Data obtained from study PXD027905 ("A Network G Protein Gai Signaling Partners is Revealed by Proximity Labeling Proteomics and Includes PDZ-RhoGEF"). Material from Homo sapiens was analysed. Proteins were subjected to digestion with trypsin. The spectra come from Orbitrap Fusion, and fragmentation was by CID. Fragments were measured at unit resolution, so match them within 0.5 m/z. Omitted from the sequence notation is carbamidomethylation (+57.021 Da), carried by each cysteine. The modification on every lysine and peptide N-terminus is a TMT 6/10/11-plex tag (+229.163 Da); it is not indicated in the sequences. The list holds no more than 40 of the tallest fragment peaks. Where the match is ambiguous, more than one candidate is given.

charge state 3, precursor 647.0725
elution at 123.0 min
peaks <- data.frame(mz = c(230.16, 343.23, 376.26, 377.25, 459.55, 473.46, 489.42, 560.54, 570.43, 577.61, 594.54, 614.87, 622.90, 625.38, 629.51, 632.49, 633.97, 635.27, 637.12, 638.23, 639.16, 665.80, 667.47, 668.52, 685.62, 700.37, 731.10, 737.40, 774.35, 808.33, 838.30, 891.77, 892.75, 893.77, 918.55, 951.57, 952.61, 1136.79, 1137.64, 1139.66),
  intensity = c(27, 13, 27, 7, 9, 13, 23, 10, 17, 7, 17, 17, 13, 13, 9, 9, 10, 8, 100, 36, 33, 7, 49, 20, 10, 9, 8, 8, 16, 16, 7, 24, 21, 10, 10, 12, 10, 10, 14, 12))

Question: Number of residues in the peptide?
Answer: Number of residues: 10.

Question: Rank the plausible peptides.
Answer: YFVLYKPPPK (prob. 99%)

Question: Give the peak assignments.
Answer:
y1+: 376.26
y1+ M+1: 377.25
y2+: 473.46
y3+: 570.43
y6++: 594.54
b6++: 637.12
y4+: 667.47
y4+ M+1: 668.52
b7++: 685.62
y8++: 700.37
y9++: 774.35

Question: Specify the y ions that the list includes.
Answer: y1, y2, y3, y4, y6, y8 and y9.